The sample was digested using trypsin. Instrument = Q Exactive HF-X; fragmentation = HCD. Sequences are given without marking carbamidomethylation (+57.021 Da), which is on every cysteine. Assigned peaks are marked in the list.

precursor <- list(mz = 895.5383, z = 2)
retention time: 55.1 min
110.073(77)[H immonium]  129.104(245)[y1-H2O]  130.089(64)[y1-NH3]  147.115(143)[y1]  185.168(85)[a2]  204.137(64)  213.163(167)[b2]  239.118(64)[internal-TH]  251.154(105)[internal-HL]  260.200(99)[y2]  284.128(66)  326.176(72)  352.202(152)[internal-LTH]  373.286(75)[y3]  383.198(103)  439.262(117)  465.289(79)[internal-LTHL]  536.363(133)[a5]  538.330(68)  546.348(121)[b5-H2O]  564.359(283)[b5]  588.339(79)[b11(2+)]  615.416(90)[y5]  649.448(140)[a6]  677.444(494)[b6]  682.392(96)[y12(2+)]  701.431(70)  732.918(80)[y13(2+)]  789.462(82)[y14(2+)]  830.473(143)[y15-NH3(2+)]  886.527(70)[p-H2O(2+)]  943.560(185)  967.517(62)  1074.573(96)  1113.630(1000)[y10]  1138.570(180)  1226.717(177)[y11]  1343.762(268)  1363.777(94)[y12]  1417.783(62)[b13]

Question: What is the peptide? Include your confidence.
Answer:
1. LVLTHLPQTGDLELLK 99%

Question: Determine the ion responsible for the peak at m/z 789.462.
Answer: m/z 789.462 is assigned as y14(2+), that is, the last 14 residues (LTHLPQTGDLELLK), charge 2+.

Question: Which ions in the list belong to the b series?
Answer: b2, b5, b6, b11 and b13.

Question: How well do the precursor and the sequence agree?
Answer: The expected m/z is 895.5247, making the error +15.1 ppm.

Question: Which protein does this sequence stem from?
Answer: MBL fold metallo-hydrolase (MX635_07670, A0AAW8R9E2, Carnobacterium divergens), residues 210 to 225; number of other genes with the same peptide: 1.